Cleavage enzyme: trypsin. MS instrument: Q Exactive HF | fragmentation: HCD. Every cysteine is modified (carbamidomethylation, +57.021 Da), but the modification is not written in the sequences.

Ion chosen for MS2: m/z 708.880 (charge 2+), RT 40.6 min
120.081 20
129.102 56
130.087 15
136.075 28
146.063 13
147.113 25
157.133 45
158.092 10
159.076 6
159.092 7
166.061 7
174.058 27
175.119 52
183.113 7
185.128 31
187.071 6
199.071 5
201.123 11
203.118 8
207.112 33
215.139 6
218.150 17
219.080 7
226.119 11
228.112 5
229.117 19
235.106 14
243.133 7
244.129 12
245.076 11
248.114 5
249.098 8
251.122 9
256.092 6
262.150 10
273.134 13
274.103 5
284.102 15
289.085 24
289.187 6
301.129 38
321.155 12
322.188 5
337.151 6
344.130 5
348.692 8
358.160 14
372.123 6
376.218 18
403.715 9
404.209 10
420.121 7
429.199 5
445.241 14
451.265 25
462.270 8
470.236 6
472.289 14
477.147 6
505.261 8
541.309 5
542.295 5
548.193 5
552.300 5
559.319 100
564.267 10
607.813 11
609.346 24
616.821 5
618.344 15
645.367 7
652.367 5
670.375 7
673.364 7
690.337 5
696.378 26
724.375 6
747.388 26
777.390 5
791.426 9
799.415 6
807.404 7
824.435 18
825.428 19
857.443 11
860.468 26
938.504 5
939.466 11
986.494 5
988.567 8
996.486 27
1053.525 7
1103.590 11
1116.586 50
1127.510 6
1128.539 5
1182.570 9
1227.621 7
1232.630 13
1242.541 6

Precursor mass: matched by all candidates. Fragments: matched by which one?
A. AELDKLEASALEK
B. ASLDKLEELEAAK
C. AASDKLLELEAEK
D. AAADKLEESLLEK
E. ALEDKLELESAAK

Option E, ALEDKLELESAAK.

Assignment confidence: very strong, 99%
Explained peaks:
- y1-H2O, 129.102
- y1-NH3, 130.087
- y1, 147.113
- a2, 157.133
- b2, 185.128
- y2-NH3, 201.123
- y2, 218.150
- y3, 289.187
- internal LED, 358.160
- y4, 376.218
- b4, 429.199
- y5, 505.261
- y10++, 552.300
- y11-H2O++, 607.813
- y11++, 616.821
- y6, 618.344
- b6-H2O, 652.367
- b6, 670.375
- y12++, 673.364
- y7, 747.388
- b7, 799.415
- y8, 860.468
- y9, 988.567
- y10, 1103.590
- y11, 1232.630